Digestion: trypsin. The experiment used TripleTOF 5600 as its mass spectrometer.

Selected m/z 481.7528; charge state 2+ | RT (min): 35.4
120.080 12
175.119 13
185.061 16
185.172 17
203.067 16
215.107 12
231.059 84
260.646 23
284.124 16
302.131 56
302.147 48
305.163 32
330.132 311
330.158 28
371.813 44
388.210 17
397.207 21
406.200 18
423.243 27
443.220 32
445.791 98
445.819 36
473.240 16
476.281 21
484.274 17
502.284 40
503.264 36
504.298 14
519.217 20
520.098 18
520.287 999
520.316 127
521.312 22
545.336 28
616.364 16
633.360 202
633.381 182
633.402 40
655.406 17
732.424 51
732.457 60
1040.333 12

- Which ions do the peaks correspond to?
  * 520.287 = y4
* 330.132 = b3
* 633.381 = y5
* 231.059 = b2
* 302.131 = a3
* 732.424 = y6
* 502.284 = y4-H2O
* 503.264 = y4-NH3
* 305.163 = y2-NH3
* 443.220 = b4
* 423.243 = y3
* 260.646 = y4++
* 406.200 = y3-NH3
* 473.240 = p-NH3++
* 203.067 = a2
* 616.364 = y5-NH3
* 175.119 = y1
* 215.107 = int(DV)
* 120.080 = F immonium

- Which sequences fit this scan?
  #1 DDVIPTFR: 99%

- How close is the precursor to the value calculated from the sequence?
  Using the theoretical m/z of 481.7507, one obtains an error of +4.3 ppm.

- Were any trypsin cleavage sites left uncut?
  Missed cleavages: none.